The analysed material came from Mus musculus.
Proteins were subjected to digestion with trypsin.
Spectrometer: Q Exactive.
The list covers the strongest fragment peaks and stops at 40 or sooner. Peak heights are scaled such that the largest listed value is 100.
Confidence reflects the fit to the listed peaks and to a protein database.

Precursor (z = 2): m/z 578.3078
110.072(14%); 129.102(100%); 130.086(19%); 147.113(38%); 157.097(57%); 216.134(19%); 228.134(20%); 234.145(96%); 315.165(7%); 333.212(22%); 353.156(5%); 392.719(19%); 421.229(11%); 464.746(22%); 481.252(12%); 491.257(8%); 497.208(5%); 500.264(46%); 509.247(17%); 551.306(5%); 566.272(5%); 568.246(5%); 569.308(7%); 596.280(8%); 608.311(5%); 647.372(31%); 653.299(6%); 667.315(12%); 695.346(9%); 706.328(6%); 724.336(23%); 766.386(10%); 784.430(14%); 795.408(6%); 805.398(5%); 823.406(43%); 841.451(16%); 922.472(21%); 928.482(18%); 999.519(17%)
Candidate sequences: {"GVASGHGSAVVSK": "very strong, 99%"}
Modifications: none
Theoretical neutral mass: 1154.6044 Da
Mass error: -2.9 ppm
Bond coverage: 11 of 12
Protein: RIKEN cDNA 2900026A02 gene (2900026A02Rik, A0A1B0GR85)
Residues: 830-842
Organism: Mus musculus
Observed mass: 1154.601 Da
Residues whose order the peaks leave open: G1-V2
Identified fragments:
110.072(14%) <imm(H)>; 129.102(100%) <a(2)>; 130.086(19%) <y(1)-NH3>; 147.113(38%) <y(1)>; 157.097(57%) <b(2)>; 216.134(19%) <y(2)-H2O>; 228.134(20%) <b(3)>; 234.145(96%) <y(2)>; 315.165(7%) <b(4)>; 333.212(22%) <y(3)>; 353.156(5%) <internal ASGH>; 392.719(19%) <y(8)²⁺>; 421.229(11%) <y(9)²⁺>; 464.746(22%) <y(10)²⁺>; 481.252(12%) <a(6)>; 491.257(8%) <y(11)-H2O²⁺>; 497.208(5%) <?>; 500.264(46%) <y(11)²⁺>; 509.247(17%) <b(6)>; 551.306(5%) <?>; 566.272(5%) <b(7)>; 568.246(5%) <?>; 569.308(7%) <parent-H2O²⁺>; 596.280(8%) <?>; 608.311(5%) <?>; 647.372(31%) <y(7)>; 653.299(6%) <b(8)>; 667.315(12%) <?>; 695.346(9%) <?>; 706.328(6%) <b(9)-H2O>; 724.336(23%) <b(9)>; 766.386(10%) <?>; 784.430(14%) <y(8)>; 795.408(6%) <a(10)>; 805.398(5%) <b(10)-H2O>; 823.406(43%) <b(10)>; 841.451(16%) <y(9)>; 922.472(21%) <b(11)>; 928.482(18%) <y(10)>; 999.519(17%) <y(11)>